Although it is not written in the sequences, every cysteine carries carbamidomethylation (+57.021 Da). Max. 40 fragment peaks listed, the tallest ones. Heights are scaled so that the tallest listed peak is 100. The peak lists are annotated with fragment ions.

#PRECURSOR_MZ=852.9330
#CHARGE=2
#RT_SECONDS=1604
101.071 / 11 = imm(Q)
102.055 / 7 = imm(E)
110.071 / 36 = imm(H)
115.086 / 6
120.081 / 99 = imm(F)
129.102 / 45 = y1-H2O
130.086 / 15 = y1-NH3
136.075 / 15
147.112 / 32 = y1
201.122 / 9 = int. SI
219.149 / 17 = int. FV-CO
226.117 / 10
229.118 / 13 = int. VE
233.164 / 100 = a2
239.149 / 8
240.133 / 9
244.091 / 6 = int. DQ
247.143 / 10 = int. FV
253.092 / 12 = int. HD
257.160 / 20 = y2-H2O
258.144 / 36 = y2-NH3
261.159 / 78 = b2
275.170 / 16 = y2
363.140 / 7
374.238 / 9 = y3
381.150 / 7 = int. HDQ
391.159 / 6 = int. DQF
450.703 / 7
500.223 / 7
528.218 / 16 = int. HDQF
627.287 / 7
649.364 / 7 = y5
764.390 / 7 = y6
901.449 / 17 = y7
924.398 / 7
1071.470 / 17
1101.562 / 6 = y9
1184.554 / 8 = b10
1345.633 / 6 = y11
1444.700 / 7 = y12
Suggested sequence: LFVEDSIHDQFVQK
Reliability: very strong
Molecular formula: C78H117N19O24
Share of listed intensity explained: 87%
Bond coverage: 10 of 13
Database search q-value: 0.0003
Protein match: 10-formyltetrahydrofolate dehydrogenase (ALDH1L1, H9H007)
Residues: 725-738
Taxon: Equus caballus

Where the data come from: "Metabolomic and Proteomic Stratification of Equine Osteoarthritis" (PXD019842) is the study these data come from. Species of origin: Equus caballus. Sample details: material: synovial fluid; extract: ProteoMiner depleted. Digest: trypsin. Spectrometer: Q Exactive.